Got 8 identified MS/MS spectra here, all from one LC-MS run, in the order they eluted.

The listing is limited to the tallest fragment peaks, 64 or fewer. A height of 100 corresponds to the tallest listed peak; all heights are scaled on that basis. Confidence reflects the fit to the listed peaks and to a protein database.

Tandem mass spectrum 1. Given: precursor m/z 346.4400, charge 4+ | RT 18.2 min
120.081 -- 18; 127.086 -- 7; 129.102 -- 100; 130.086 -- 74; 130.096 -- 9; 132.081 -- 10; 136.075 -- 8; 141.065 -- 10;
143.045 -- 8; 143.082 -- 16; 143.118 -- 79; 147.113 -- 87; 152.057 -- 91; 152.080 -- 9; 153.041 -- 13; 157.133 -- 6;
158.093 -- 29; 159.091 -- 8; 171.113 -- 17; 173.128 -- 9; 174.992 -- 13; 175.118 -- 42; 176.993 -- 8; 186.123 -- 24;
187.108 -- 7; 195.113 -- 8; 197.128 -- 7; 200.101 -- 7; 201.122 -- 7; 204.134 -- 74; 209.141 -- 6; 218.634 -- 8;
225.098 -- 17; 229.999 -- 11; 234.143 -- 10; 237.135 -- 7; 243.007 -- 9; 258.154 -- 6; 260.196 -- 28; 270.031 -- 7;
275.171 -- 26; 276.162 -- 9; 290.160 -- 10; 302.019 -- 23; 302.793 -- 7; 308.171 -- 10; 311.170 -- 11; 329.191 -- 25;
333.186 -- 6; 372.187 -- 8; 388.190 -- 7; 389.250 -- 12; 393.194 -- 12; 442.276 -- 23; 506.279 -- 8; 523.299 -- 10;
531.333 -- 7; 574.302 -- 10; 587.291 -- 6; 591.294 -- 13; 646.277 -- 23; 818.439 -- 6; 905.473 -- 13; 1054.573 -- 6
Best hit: AVAVHSTADRDLK (near certain)
Intensity explained: 35% | Backbone bonds with an ion: 6 of 12 | Neutral mass: 1381.731 Da
Peak annotations: 147.113 = y(1), 260.196 = y(2), 531.333 = y(4), 818.439 = y(7), 905.473 = y(8), 171.113 = b(2), 129.102 = y(1)-H2O, 130.086 = y(1)-NH3, 143.118 = a(2), 308.171 = AVH internal

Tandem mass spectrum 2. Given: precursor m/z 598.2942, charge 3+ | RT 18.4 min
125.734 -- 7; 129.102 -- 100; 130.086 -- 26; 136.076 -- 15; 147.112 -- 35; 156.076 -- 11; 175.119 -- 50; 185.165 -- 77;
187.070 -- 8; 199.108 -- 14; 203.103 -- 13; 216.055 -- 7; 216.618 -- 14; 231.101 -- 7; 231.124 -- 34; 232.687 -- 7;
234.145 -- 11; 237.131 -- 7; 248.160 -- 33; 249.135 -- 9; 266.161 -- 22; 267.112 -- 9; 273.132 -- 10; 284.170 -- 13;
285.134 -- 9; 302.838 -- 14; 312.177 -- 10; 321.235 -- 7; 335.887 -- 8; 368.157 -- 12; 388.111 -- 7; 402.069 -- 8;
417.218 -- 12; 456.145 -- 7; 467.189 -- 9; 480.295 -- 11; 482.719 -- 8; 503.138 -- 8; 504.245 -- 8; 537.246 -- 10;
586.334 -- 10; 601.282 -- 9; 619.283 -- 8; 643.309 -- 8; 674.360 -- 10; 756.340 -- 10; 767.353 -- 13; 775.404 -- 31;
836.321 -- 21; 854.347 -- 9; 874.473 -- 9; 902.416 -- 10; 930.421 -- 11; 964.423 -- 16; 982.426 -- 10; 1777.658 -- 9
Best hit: GVNDTHGTHVTGTVGANR (very likely)
Intensity explained: 25% | Backbone bonds with an ion: 5 of 17 | Neutral mass: 1791.861 Da
Peak annotations: 175.119 = y(1), 417.218 = y(4), 674.360 = y(7), 775.404 = y(8), 874.473 = y(9), 368.157 = b(4)-H2O, 129.102 = a(2)

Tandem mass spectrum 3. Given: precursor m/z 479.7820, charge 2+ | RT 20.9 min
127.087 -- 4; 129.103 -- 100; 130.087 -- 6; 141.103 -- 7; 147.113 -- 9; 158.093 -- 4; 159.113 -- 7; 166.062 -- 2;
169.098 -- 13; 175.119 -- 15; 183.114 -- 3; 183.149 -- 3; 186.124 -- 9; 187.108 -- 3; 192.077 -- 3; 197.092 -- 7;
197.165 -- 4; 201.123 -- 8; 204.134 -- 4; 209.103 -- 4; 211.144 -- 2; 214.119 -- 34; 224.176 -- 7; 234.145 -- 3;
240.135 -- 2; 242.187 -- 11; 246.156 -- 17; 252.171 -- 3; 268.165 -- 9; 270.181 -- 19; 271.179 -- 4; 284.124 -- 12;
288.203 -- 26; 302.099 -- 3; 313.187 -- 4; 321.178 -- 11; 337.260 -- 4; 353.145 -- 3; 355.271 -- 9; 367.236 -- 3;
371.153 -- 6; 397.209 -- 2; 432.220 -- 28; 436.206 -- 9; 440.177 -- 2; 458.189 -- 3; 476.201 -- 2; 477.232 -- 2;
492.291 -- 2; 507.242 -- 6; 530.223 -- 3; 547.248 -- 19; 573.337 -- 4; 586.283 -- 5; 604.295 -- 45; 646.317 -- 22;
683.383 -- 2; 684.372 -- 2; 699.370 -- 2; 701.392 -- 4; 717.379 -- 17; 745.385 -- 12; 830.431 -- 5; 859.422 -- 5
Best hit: IKLPADSSK (near certain)
Intensity explained: 43% | Backbone bonds with an ion: 7 of 8 | Neutral mass: 957.549 Da
Peak annotations: 147.113 = y(1), 234.145 = y(2), 321.178 = y(3), 436.206 = y(4), 507.242 = y(5), 604.295 = y(6), 717.379 = y(7), 242.187 = b(2), 355.271 = b(3), 129.103 = y(1)-H2O, 130.087 = y(1)-NH3, 586.283 = y(6)-H2O, 699.370 = y(7)-H2O, 224.176 = b(2)-H2O, 337.260 = b(3)-H2O, 284.124 = PAD internal, 397.209 = LPAD internal, 458.189 = PADSS internal

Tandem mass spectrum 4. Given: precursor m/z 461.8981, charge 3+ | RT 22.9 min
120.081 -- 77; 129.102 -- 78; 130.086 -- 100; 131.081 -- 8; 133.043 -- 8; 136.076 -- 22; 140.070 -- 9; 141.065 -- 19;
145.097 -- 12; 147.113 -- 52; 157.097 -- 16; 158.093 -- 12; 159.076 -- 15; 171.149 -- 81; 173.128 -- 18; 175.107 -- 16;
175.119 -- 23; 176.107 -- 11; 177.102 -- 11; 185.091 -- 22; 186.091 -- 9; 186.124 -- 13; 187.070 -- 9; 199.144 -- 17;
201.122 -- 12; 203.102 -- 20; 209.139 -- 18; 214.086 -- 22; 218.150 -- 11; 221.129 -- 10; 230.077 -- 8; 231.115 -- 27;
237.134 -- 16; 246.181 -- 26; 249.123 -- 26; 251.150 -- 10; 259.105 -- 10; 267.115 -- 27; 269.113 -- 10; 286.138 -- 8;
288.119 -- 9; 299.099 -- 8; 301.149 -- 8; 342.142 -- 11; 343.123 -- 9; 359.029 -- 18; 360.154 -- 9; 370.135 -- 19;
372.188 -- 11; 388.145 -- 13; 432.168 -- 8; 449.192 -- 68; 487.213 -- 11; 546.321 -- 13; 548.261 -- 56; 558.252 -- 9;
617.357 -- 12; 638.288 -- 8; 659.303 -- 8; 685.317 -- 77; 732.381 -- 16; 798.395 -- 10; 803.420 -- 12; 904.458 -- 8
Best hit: VVADNSIHVGGC(+57.02)R (near certain)
Intensity explained: 28% | Backbone bonds with an ion: 6 of 12 | Neutral mass: 1382.672 Da
Peak annotations: 175.119 = y(1), 449.192 = y(4), 548.261 = y(5), 685.317 = y(6), 798.395 = y(7), 199.144 = b(2), 158.093 = y(1)-NH3, 432.168 = y(4)-NH3, 171.149 = a(2), 286.138 = VAD internal, 388.145 = ADNS internal, 133.043 = immonium C(cam)

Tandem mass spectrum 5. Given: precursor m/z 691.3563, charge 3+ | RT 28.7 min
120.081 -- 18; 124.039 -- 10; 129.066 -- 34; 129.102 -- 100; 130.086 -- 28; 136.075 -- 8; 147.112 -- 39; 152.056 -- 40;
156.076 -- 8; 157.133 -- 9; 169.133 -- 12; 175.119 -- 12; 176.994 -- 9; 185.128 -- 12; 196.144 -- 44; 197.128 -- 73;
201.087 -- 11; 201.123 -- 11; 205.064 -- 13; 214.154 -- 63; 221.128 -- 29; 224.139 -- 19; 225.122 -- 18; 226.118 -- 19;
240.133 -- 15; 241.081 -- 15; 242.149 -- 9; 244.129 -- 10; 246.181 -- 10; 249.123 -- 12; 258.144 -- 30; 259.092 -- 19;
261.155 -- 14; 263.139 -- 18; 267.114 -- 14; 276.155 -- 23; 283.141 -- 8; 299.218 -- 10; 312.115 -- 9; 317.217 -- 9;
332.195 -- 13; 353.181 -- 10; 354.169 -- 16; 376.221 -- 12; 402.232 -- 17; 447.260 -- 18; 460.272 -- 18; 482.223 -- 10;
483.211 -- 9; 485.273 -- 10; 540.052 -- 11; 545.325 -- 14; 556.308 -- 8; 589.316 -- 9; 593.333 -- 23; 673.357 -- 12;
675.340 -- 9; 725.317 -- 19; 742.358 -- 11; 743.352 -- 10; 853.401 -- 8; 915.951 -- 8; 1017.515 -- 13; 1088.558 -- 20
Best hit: QIEEAGDKLAANDKEAIEK (very likely)
Intensity explained: 40% | Backbone bonds with an ion: 7 of 18 | Neutral mass: 2071.047 Da
Peak annotations: 147.112 = y(1), 276.155 = y(2), 460.272 = y(4), 589.316 = y(5), 1017.515 = y(9), 1088.558 = y(10), 915.951 = y(17)++, 242.149 = b(2), 129.102 = y(1)-H2O, 130.086 = y(1)-NH3, 258.144 = y(2)-H2O, 224.139 = b(2)-H2O, 225.122 = b(2)-NH3, 353.181 = b(3)-H2O, 354.169 = b(3)-NH3, 482.223 = b(4)-H2O, 483.211 = b(4)-NH3, 725.317 = b(7)-H2O, 853.401 = b(8)-H2O, 214.154 = a(2)

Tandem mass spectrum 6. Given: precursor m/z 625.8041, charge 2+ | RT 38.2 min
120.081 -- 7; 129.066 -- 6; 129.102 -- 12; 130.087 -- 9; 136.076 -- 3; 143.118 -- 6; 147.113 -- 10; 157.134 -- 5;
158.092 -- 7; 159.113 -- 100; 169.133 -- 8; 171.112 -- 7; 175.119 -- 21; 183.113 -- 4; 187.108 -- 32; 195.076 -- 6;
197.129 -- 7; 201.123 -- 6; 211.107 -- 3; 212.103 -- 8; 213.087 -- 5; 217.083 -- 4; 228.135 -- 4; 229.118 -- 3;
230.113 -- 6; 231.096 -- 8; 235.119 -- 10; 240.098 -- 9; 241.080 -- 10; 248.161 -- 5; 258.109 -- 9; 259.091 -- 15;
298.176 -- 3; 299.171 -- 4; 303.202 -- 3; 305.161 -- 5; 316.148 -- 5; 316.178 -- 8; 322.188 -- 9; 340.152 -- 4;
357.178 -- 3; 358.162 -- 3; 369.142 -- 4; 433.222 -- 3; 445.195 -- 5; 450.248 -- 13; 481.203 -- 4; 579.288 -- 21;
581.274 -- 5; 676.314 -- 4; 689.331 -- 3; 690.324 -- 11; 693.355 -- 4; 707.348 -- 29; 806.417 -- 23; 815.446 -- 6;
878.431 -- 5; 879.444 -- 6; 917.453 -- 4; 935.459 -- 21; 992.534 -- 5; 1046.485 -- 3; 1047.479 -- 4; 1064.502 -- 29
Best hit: SVEEVQEQFR (near certain)
Intensity explained: 72% | Backbone bonds with an ion: 8 of 9 | Neutral mass: 1249.594 Da
Peak annotations: 175.119 = y(1), 322.188 = y(2), 450.248 = y(3), 579.288 = y(4), 707.348 = y(5), 806.417 = y(6), 935.459 = y(7), 1064.502 = y(8), 187.108 = b(2), 316.148 = b(3), 445.195 = b(4), 158.092 = y(1)-NH3, 305.161 = y(2)-NH3, 433.222 = y(3)-NH3, 689.331 = y(5)-H2O, 690.324 = y(5)-NH3, 917.453 = y(7)-H2O, 1046.485 = y(8)-H2O, 1047.479 = y(8)-NH3, 159.113 = a(2), 201.123 = VE-CO internal, 211.107 = VE-H2O internal, 228.135 = VQ internal, 229.118 = VE internal, 230.113 = QE-CO internal, 231.096 = EE-CO internal, 240.098 = QE-H2O internal, 241.080 = EE-H2O internal, 258.109 = QE internal, 259.091 = EE internal, 340.152 = VEE-H2O internal, 357.178 = EVQ internal, 358.162 = VEE internal, 120.081 = immonium F

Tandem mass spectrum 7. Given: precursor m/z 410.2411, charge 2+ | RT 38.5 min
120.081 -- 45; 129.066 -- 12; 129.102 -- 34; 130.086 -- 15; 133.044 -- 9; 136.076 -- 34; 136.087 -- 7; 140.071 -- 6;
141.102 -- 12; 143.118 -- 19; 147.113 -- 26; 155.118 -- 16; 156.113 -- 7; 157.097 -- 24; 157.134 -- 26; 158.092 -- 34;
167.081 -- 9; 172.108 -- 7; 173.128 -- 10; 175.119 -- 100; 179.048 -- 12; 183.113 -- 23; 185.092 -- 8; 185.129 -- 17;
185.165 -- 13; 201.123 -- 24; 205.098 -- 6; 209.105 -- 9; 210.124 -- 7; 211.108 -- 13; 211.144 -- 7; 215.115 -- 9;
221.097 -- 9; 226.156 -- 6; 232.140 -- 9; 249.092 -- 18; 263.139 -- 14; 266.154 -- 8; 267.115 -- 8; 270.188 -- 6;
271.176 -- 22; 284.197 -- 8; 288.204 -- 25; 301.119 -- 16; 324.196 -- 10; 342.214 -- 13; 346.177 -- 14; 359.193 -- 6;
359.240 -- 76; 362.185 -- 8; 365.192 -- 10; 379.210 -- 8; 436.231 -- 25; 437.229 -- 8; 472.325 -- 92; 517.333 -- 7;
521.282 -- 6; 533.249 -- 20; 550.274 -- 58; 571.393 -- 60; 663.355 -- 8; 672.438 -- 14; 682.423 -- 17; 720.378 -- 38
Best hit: M(+15.99)TVIALR (near certain)
Intensity explained: 38% | Backbone bonds with an ion: 6 of 6 | Neutral mass: 818.468 Da
Peak annotations: 175.119 = y(1), 288.204 = y(2), 359.240 = y(3), 472.325 = y(4), 571.393 = y(5), 672.438 = y(6), 249.092 = b(2), 158.092 = y(1)-NH3, 271.176 = y(2)-NH3, 342.214 = y(3)-NH3, 185.092 = b(2)-CH4SO, 221.097 = a(2), 284.197 = VIA internal
Looks chimeric with: VGINGFGR, 2+, precursor 410.23. Ions: 157.097 = b(2), 232.140 = y(2), 379.210 = y(3), 436.231 = y(4), 550.274 = y(5), 663.355 = y(6), 720.378 = y(7)

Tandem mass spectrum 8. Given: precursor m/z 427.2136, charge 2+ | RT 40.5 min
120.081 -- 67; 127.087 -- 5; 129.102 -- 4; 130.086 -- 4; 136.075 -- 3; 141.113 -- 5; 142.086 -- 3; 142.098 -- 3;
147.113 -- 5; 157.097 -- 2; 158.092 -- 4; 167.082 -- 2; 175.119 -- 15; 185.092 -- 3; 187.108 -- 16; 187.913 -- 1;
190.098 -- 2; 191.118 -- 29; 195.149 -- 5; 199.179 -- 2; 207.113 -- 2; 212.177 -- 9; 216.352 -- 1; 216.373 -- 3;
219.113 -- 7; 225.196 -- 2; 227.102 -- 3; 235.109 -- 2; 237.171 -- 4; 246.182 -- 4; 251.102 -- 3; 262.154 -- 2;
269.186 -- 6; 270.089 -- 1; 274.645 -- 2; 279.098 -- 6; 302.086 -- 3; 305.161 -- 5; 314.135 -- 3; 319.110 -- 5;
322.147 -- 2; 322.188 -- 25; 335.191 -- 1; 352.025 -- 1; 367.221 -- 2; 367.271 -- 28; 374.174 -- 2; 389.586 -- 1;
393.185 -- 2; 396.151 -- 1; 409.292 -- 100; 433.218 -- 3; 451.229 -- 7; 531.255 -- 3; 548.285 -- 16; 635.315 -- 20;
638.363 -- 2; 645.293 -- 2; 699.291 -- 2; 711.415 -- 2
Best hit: AFSPEFR (near certain)
Intensity explained: 46% | Backbone bonds with an ion: 5 of 6 | Neutral mass: 852.413 Da
Peak annotations: 175.119 = y(1), 322.188 = y(2), 451.229 = y(3), 548.285 = y(4), 274.645 = y(4)++, 635.315 = y(5), 219.113 = b(2), 158.092 = y(1)-NH3, 305.161 = y(2)-NH3, 433.218 = y(3)-H2O, 531.255 = y(4)-NH3, 191.118 = a(2), 157.097 = SP-CO internal, 167.082 = SP-H2O internal, 185.092 = SP internal, 207.113 = FS-CO internal, 227.102 = PE internal, 235.109 = FS internal, 314.135 = SPE internal, 374.174 = PEF internal, 120.081 = immonium F

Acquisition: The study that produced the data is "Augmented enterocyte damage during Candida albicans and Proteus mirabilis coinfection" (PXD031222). Organisms in this study: Candida albicans and Proteus mirabilis HI4320. Conditions of this sample: strain: HI4320; medium: KBM cell culture medium; treatment: none (unconditioned medium); time: 5 h. Digestion of the proteins employed trypsin. The mass spectrometer used for acquisition was Q Exactive HF.